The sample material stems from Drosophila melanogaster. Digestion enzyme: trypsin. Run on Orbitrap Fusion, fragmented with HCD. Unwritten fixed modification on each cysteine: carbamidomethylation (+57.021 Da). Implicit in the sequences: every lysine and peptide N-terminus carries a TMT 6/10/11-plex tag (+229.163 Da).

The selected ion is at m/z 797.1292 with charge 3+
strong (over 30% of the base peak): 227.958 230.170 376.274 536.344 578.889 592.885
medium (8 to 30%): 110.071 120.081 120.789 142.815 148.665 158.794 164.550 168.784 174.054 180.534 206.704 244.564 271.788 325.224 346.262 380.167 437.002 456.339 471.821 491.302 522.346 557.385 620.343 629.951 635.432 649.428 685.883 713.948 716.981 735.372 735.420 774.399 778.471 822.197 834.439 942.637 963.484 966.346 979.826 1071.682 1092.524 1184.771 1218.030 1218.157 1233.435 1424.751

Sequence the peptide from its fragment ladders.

From precursor m/z 797.1292 and charge 3+, the neutral mass comes to 2388.366 Da.

y series | from C-terminus | start H2O + H+ (19.018):
y1 376.274: +357.256 = K(+229.16)
y2 491.302: +115.028 = D
y3 620.343: +129.041 = E
y4 735.372: +115.029 = D
y5 834.439: +99.067 = V
y6 963.484: +129.045 = E
y7 1092.524: +129.040 = E
Last y ion to whole peptide (MH+): 1296.85 = a gap (residues unknown)

Beginning at a proton (1.007), read the b ions from the N-terminus:
b 942.637: +941.630 = a gap (residues unknown)
b 1071.682: +129.045 = E
b 1184.771: +113.089 = L/I

b 1184.771 plus y 1092.524 differs from the neutral mass plus two protons by 113.09 = L/I

The steps fix [941.630]ELLEEVDEDK, where a mass stands for residues that they leave open. Read L as L or I.

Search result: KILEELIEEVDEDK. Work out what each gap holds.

The gap of 941.630 is (tmt)-K(tmt)ILE, calculated 941.632.
The peptide's calculated mass is 2388.361 Da.

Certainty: almost certain
Annotation:
230.170: cleaved tag
376.274: y1
471.821: b4++
491.302: y2
536.344: b5++
592.885: b6++
620.343: y3
649.428: b7++
713.948: b8++
735.372: y4
778.471: b9++
834.439: y5
942.637: b4
963.484: y6
1071.682: b5
1092.524: y7
1184.771: b6